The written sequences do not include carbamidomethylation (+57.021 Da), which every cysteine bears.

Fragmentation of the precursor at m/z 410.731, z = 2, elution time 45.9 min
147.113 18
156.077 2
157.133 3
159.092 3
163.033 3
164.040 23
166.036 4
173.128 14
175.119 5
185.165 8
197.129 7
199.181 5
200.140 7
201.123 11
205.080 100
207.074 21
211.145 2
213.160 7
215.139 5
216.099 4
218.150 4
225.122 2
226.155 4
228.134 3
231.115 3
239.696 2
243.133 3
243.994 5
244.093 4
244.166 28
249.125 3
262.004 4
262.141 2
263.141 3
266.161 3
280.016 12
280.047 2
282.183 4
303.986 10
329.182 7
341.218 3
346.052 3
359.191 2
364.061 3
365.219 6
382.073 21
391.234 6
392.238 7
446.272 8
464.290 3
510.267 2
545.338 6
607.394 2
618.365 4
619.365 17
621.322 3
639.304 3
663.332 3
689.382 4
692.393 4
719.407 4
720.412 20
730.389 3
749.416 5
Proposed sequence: AGDLVFAK
Match probability: 90%
Modifications: none | Chemical formula: C38H61N9O11 | Theoretical neutral mass: 819.4491 Da | Cleavages seen: 7 of 7 | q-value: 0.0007 | Taxon: Bos taurus | Order not fixed by the main ion series: none
Identified fragments: y1 at 147.113 | y2-18 at 200.140 | y2-17 at 201.123 | a3 at 216.099 | y2 at 218.150 | b3 at 244.093 | y3 at 365.219 | y4 at 464.290 | y6 at 692.393 | y7 at 749.416

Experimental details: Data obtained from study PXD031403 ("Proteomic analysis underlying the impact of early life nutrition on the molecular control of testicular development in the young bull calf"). The sample was prepared from Bos taurus. Sample conditions: material: testes parenchyma. Digest: trypsin. Tandem mass spectra were obtained on Q Exactive by means of HCD fragmentation.